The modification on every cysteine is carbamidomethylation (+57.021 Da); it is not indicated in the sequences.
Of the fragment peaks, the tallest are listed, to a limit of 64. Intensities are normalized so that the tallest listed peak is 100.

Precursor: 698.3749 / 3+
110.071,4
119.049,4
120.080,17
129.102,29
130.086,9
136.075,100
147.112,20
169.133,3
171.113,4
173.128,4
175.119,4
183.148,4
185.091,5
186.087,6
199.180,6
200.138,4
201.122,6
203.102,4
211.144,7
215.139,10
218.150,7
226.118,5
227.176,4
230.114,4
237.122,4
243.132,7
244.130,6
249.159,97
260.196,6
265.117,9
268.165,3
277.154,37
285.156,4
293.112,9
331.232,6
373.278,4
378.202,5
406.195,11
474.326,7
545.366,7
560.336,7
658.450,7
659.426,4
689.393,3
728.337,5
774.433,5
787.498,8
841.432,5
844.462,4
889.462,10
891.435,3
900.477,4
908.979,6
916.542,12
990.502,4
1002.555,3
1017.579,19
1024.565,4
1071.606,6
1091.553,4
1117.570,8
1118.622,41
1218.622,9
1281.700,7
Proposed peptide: IYELLDKTDIDDVTQLAK, 0.99
Mass error: +4.2 ppm; Explained intensity: 66%; Bonds covered: 12 of 17; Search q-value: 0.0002; Observed mass: 2092.103 Da
Annotated peaks: 129.102 -> y1-H2O, 130.086 -> y1-NH3, 136.075 -> imm(Y), 147.112 -> y1, 199.180 -> int(LL-CO), 200.138 -> y2-H2O, 201.122 -> y2-NH3, 215.139 -> int(EL-CO), 218.150 -> y2, 227.176 -> int(LL), 230.114 -> int(TQ), 243.132 -> int(EL), 244.130 -> int(DK), 249.159 -> a2, 265.117 -> int(YE-CO), 277.154 -> b2, 293.112 -> int(YE), 331.232 -> y3, 378.202 -> a3, 406.195 -> b3, 560.336 -> y5, 774.433 -> y7, 844.462 -> y15²⁺, 889.462 -> y8, 900.477 -> y16-NH3²⁺, 908.979 -> y16²⁺, 990.502 -> y17²⁺, 1002.555 -> y9, 1091.553 -> b9, 1117.570 -> y10, 1218.622 -> y11

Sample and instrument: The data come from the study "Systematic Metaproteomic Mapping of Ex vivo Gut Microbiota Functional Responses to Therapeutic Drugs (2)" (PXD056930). The study tests how 312 therapeutic compounds affect the metaproteomes of six ex vivo cultured human gut microbiota, looking at functional redundancy and antimicrobial resistance proteins. This deposit holds two label-free runs from the drug-screen plates. Sample details: organism: human gut metagenome; material: feces (ex vivo cultured gut microbiota). Digestion: trypsin. Fragmentation was carried out by HCD, with Orbitrap Exploris 480 as the instrument.